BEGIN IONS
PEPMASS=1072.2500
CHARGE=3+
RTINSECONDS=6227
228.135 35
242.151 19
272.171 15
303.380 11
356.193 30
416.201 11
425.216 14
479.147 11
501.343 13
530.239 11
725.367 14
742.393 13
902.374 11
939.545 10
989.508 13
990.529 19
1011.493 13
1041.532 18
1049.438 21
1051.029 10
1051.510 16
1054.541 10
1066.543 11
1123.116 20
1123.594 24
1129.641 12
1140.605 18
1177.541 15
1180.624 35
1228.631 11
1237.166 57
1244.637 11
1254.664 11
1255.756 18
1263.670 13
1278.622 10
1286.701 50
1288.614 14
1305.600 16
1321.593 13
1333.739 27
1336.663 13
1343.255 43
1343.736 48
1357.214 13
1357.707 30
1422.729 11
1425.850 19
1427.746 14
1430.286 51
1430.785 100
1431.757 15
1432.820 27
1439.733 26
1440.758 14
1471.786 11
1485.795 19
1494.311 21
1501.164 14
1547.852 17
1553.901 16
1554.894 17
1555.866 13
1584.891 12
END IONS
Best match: NLQC(+71.04)LVIDEADRILDVGFEEELKQIIK, 40%
Precursor neutral mass: 3213.728 Da
Peak annotations: 1430.785 (y24++ M+1), 1237.166 (y21++), 1430.286 (y24++), 1286.701 (y22++), 1343.255 (y23++), 228.135 (b2), 1180.624 (y20++), 1357.707 (b23++), 356.193 (b3), 1432.820 (y12), 1333.739 (y11), 1494.311 (y25++), 1123.116 (y19++), 1485.795 (y25-NH3++), 242.151 (LQ internal), 1547.852 (y13), 725.367 (b6-NH3), 501.343 (y4), 742.393 (b6), 1129.641 (y9), 530.239 (b4), 416.201 (LQC(+71.04) internal), 1066.543 (p-NH3+++), 1228.631 (y21-NH3++)

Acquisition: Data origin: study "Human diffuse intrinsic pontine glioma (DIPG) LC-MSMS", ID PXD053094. Sample organism: Homo sapiens. The sample: material: anti-Flag immunoprecipitate from whole-cell lysate; extract: Flag affinity pull-down, SDS-PAGE gel bands. Protease used: trypsin. Tandem mass spectra were obtained on Q Exactive HF by means of HCD fragmentation.